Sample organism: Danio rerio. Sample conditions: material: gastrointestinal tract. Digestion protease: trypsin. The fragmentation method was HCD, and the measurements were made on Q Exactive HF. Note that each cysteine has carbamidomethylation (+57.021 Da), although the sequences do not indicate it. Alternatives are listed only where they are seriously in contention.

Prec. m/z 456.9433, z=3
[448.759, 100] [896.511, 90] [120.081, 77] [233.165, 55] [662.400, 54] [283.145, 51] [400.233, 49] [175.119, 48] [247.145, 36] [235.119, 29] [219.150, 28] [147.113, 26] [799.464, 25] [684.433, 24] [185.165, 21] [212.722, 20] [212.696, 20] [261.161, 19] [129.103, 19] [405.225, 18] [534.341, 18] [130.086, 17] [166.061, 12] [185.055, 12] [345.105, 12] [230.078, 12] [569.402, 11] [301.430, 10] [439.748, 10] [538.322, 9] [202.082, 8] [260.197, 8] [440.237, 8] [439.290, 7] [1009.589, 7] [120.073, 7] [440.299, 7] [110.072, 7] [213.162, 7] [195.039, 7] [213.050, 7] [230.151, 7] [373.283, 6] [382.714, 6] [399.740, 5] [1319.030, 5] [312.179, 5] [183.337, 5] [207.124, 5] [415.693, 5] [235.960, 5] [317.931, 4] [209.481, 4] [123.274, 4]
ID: IFVIPHQFIVR
Confidence: confident, 99%
Mods: none | Formula: C68H105N17O13 | Mass error: +0.2 ppm | Cleavages seen: 7 of 10 | Organism: Danio rerio | Cleavage: one end was not made by the enzyme
Matched peaks:
[448.759, 100](y7^2) [896.511, 90](y7) [120.081, 77](immonium F) [233.165, 55](a2) [662.400, 54](y5) [283.145, 51](none) [400.233, 49](y6^2) [175.119, 48](y1) [247.145, 36](internal FV) [235.119, 29](internal PH) [219.150, 28](internal FV-CO) [147.113, 26](none) [799.464, 25](y6) [684.433, 24](none) [185.165, 21](internal VI-CO) [212.722, 20](none) [212.696, 20](none) [261.161, 19](b2) [129.103, 19](none) [405.225, 18](none) [534.341, 18](y4) [130.086, 17](none) [166.061, 12](none) [185.055, 12](none) [345.105, 12](none) [230.078, 12](none) [569.402, 11](none) [301.430, 10](none) [439.748, 10](none) [538.322, 9](none) [202.082, 8](none) [260.197, 8](none) [440.237, 8](none) [439.290, 7](none) [1009.589, 7](y8) [120.073, 7](none) [440.299, 7](none) [110.072, 7](immonium H) [213.162, 7](internal VI) [195.039, 7](none) [213.050, 7](none) [230.151, 7](none) [373.283, 6](none) [382.714, 6](none) [399.740, 5](none) [1319.030, 5](none) [312.179, 5](none) [183.337, 5](none) [207.124, 5](internal PH-CO) [415.693, 5](none) [235.960, 5](none) [317.931, 4](none) [209.481, 4](none) [123.274, 4](none)